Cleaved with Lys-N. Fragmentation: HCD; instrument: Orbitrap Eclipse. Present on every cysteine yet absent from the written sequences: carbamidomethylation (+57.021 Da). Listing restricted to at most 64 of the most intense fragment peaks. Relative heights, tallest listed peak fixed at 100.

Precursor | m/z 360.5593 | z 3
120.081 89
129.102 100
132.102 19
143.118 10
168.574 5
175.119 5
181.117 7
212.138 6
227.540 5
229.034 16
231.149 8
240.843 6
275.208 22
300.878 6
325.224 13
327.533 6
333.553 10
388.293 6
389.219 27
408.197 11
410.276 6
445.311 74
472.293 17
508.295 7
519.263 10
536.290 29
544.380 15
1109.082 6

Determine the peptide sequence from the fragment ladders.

At charge 3+, a precursor m/z of 360.5593 gives a neutral mass of 1078.656 Da.

y-ion ladder, read starting at the C-terminus, from H2O plus a proton (19.018):
y2 275.208: +256.190 = perhaps K + K
y3 388.293: +113.085 = L/I
y4 445.311: +57.018 = G
y5 544.380: +99.069 = V
Last y ion to MH+: 535.28 = an unresolved gap

In the b series, reading runs from the N-terminus and begins at a proton (1.007):
b 389.219: +388.212 = an unresolved gap
b 536.290: +147.071 = F

From these steps alone: [388.212 Da]FVGL[256.190 Da]. L stands for leucine or isoleucine, which have the same mass.

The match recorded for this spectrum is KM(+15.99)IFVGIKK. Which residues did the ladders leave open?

KM(+15.99)I accounts for the 388.212 gap (calc. 388.214).
KK accounts for the 256.190 gap (calc. 256.190).
The peptide's calculated mass is 1078.657 Da.

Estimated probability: 0.99
Fragment matches:
275.208  y(2)
388.293  y(3)
445.311  y(4)
544.380  y(5)
389.219  b(3)
536.290  b(4)
129.102  y(1)-18
212.138  b(2)-64
325.224  b(3)-64
472.293  b(4)-64
519.263  b(4)-17
508.295  a(4)
408.197  internal M(+15.99)IF
120.081  F immonium